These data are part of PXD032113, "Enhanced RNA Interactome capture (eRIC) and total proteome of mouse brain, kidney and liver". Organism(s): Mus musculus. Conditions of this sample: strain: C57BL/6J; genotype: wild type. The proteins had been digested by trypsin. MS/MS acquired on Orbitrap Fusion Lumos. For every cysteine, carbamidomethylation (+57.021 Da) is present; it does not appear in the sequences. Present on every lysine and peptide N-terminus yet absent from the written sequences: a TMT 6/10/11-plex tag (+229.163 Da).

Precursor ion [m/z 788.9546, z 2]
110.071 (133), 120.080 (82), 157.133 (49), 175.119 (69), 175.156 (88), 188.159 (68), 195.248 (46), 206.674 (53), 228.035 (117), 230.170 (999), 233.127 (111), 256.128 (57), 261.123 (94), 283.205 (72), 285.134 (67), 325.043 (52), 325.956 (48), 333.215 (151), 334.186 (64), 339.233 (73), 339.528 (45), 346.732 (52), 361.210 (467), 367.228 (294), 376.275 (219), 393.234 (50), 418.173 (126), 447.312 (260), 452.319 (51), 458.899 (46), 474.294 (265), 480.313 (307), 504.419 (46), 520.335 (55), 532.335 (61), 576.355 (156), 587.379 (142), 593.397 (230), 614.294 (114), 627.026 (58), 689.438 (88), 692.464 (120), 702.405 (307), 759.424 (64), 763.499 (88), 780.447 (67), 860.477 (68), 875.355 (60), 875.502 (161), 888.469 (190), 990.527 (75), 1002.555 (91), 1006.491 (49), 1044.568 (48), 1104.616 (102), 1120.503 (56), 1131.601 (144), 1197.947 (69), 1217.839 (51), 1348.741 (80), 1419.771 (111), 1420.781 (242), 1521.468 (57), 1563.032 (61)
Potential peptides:
  MLLDGEIEAK | 99%
PTMs: only the fixed ones
Formula: C64[13C]8H123N13[15N]2O21S
Matched intensity: 46%
Cleavages seen: 9 of 9
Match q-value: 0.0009
Protein match: Alpha-aminoadipic semialdehyde synthase, mitochondrial (Aass, Q99K67)
Observed mass: 1575.895 Da
Matched peaks: 230.170: cleaved tag | 333.215: a1+ | 361.210: b1+ | 376.275: y1+ | 447.312: y2+ | 474.294: b2+ | 576.355: y3+ | 587.379: b3+ | 689.438: y4+ | 702.405: b4+ | 759.424: b5+ | 780.447: precursor-NH3++ | 860.477: a6+ | 875.502: y6+ | 888.469: b6+ | 990.527: y7+